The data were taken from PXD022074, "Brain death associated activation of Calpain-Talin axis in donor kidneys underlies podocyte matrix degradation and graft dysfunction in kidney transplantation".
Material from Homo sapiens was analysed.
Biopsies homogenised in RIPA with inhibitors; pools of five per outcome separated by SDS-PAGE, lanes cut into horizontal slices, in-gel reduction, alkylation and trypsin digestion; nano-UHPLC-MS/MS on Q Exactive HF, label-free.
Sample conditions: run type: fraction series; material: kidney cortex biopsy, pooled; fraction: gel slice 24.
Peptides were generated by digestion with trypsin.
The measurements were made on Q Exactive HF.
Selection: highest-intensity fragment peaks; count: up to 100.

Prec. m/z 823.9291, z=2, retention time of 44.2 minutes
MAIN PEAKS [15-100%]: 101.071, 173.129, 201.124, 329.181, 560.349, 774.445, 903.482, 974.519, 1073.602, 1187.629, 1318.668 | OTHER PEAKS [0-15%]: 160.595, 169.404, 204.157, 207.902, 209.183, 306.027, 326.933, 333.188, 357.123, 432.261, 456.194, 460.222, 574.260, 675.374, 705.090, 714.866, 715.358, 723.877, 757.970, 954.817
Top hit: SIQMNVAEVDKVTGR
ID confidence: almost certain
Not ruled out: none
PTMs: none
Elemental formula: C68H119N21O24S
Theoretical neutral mass: 1645.8458 Da
Precursor error: -1.3 ppm
Intensity explained: 85%
From protein: Small ribosomal subunit protein eS21 (RPS21, P63220)
Protein's organism: Homo sapiens
Neutral mass: 1645.844 Da
Peak annotations:
101.071 Imm-Q
173.129 a2
201.124 b2
329.181 b3
333.188 y3
432.261 y4
460.222 b4
560.349 y5
574.260 b5
675.374 y6
714.866 y13-18^2
715.358 y13-17^2
723.877 y13^2
774.445 y7
903.482 y8
974.519 y9
1073.602 y10
1187.629 y11
1318.668 y12